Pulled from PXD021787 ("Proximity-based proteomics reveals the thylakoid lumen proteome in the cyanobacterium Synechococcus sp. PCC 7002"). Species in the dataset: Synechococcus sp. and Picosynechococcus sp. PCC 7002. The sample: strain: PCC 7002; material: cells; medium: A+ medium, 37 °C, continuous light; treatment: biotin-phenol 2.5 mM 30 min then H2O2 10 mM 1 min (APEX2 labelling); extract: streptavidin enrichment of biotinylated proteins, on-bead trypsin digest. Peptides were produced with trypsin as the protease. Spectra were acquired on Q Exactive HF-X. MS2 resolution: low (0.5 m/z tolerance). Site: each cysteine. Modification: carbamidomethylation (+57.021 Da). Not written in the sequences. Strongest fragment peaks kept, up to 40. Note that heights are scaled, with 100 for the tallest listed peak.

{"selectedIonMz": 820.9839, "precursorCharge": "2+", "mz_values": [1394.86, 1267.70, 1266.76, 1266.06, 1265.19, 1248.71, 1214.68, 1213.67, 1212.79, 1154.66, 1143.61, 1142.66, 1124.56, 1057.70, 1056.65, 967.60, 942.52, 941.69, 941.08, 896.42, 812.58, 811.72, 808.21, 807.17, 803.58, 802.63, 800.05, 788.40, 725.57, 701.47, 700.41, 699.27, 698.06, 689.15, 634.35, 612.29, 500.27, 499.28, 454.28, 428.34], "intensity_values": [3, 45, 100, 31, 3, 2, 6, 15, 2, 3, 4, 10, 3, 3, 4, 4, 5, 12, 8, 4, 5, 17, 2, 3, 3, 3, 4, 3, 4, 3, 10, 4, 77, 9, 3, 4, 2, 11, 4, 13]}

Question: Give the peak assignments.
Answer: 428.34 y4, 454.28 b4-H2O, 499.28 y5, 500.27 y5 iso1, 612.29 y6, 689.15 y13-H2O(2+), 698.06 y13(2+), 700.41 b6, 701.47 b6 iso1, 725.57 y7, 811.72 p-H2O(2+), 941.69 y9, 942.52 y9 iso1, 1056.65 y10, 1057.70 y10 iso1, 1124.56 b10-H2O, 1142.66 b10, 1143.61 b10 iso1, 1213.67 b11, 1214.68 b11 iso1, 1248.71 y12-H2O, 1266.76 y12, 1267.70 y12 iso1, 1394.86 y13

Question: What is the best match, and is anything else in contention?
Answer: FVKPLDSELIAPLAK [very high]